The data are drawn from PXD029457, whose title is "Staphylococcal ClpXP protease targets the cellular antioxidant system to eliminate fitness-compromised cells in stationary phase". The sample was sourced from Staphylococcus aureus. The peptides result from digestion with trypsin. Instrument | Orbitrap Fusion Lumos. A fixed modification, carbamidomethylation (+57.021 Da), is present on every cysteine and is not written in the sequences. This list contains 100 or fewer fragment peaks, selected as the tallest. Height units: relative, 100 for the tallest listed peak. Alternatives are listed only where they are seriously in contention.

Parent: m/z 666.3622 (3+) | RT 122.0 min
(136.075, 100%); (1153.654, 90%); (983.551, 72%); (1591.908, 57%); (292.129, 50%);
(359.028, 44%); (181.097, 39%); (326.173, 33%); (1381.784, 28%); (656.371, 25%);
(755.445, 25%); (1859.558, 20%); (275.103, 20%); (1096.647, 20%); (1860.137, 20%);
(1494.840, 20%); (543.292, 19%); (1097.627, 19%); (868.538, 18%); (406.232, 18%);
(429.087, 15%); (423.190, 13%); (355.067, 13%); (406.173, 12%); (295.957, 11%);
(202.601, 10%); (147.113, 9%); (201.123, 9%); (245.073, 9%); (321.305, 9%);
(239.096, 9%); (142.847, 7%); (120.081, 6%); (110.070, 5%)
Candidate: YQNPLDLGIDIVLHSATK
Posterior probability: 99%
Theoretical neutral mass: 1996.0629 Da | Mass error: +0.9 ppm | Share of listed intensity explained: 71% | Backbone bonds with an ion: 13 of 17 | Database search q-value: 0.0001 | Observed mass: 1996.065 Da | Termini: one end was not made by the enzyme
Interpreted peaks: H immonium (110.070), Y immonium (136.075), y1 (147.113), b2-NH3 (275.103), b2 (292.129), internal PLD (326.173), b3 (406.173), y4 (406.232), y5 (543.292), y6 (656.371), y7 (755.445), y8 (868.538), y9 (983.551), y10 (1096.647), y11 (1153.654), y13 (1381.784), y14 (1494.840), y15 (1591.908)